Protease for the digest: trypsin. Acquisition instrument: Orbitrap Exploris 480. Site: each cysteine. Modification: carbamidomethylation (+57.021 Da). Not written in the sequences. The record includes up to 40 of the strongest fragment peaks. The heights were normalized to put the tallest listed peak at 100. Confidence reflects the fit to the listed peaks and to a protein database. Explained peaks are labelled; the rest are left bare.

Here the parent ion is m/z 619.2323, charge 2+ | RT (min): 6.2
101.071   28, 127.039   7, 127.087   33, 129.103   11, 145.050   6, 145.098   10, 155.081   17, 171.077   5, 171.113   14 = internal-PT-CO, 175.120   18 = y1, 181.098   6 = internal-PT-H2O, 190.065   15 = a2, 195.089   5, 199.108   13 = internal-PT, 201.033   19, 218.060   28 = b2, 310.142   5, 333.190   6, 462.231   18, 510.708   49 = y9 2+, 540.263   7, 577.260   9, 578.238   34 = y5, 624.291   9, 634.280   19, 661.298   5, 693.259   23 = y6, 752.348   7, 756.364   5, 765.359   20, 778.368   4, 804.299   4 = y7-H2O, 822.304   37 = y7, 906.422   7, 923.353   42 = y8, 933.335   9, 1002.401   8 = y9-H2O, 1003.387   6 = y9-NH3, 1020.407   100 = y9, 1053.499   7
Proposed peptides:
1) GCPTEDGCGER (confidence 0.99)
Modified residues: only the fixed ones
Chemical formula: C45H72N16O21S2
Backbone bonds with an ion: 6 of 10
Observed mass: 1236.450 Da
Order taken from the database: G1-C2, G7-E10